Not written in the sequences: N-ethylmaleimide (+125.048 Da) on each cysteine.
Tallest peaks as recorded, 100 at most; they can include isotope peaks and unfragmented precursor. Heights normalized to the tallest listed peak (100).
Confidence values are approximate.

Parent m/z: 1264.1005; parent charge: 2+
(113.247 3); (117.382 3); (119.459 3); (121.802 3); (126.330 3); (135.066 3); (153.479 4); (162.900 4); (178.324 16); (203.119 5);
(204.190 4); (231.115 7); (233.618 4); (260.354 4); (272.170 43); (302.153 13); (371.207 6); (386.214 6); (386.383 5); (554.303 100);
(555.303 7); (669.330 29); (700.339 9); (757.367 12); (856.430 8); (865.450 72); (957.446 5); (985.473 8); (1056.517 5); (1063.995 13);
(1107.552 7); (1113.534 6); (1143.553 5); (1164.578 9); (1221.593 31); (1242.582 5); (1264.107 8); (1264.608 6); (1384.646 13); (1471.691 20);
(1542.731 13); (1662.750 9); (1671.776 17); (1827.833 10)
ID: VMAVGGGGAGVEASYGGGGQPVDPANPR
Confidence: firm, 99%
Modifications: none
Chemical formula: C106H167N33O37S
Calculated monoisotopic mass: 2526.1921 Da
Precursor error: -2.2 ppm
Cleavages seen: 17 of 27
Protein: Complex 1 LYR protein domain-containing protein (FGENESH: predicted gene_8.187, A0A0K3CMS8)
Precursor neutral mass: 2526.186 Da
Order taken from the database: V1-M2, G5-A9, G18-Q20, P21-V22, P24-A25, P27-R28
Peak annotations: 272.170 -> y2 | 386.214 -> y3 | 554.303 -> y5 | 669.330 -> y6 | 865.450 -> y8 | 1107.552 -> y11 | 1164.578 -> y12 | 1221.593 -> y13 | 1384.646 -> y14 | 1471.691 -> y15 | 1542.731 -> y16 | 1671.776 -> y17 | 1827.833 -> y19 | 1063.995 -> y24^2+ | 1113.534 -> y25^2+ | 231.115 -> b2 | 302.153 -> b3 | 700.339 -> b9 | 757.367 -> b10 | 856.430 -> b11 | 985.473 -> b12 | 1056.517 -> b13 | 1143.553 -> b14 | 1662.750 -> b20 | 203.119 -> a2 | 1264.107 -> precursor^2+ | 555.303 -> y5 isotope | 1264.608 -> precursor^2+ isotope

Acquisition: The study covers Yarrowia lipolytica and Rhodotorula toruloides. Conditions of this sample: strain: IFO0880; material: cells; method: label-free data-dependent acquisition, Orbitrap Fusion Lumos. The digest was prepared with trypsin. MS/MS fragmentation: HCD.